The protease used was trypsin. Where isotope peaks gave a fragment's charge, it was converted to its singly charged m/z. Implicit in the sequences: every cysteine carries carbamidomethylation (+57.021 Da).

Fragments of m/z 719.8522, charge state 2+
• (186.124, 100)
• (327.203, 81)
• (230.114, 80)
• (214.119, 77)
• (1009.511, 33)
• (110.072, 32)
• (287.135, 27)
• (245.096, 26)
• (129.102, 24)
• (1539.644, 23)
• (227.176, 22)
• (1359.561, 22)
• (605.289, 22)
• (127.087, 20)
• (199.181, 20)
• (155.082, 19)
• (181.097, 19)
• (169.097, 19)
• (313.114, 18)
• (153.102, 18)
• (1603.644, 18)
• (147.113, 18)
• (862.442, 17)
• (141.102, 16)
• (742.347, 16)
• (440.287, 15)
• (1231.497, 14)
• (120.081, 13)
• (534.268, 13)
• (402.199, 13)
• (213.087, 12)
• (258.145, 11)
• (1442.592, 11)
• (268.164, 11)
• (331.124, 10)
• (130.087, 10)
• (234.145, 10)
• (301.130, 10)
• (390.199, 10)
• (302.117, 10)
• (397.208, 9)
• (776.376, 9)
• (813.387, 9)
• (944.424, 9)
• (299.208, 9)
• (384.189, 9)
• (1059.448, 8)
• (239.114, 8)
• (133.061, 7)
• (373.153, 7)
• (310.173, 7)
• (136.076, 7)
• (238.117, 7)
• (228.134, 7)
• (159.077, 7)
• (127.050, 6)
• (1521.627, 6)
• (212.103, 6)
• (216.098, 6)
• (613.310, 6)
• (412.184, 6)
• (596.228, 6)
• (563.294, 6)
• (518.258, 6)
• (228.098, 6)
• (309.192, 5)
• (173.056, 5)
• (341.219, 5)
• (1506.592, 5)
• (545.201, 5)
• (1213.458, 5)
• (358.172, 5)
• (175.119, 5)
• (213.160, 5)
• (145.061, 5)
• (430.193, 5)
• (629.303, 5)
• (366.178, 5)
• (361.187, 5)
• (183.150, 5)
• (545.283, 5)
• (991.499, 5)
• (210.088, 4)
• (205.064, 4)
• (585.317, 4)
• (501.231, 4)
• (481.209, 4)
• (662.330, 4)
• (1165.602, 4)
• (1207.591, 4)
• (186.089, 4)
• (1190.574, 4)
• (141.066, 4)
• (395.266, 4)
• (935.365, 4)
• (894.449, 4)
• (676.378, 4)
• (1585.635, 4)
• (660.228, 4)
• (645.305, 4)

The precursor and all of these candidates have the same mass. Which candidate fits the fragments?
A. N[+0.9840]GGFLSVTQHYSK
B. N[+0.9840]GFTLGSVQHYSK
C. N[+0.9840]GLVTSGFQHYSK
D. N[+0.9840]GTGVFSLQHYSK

D fits best. Matched b and y ions: 7 for A, 6 for B, 6 for C and 11 for D.

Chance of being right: 0.98
Fragment assignments: 147.113 [y_1]; 234.145 [y_2]; 397.208 [y_3]; 534.268 [y_4]; 662.330 [y_5]; 862.442 [y_7]; 1009.511 [y_8]; 1165.602 [y_10]; 173.056 [b_2]; 331.124 [b_4]; 430.193 [b_5]; 129.102 [y_1-18]; 130.087 [y_1-17]; 645.305 [y_5-17]; 991.499 [y_8-18]; 313.114 [b_4-18]; 412.184 [b_5-18]; 145.061 [a_2]; 402.199 [a_5]; 110.072 [imm(H)]; 120.081 [imm(F)]; 136.076 [imm(Y)]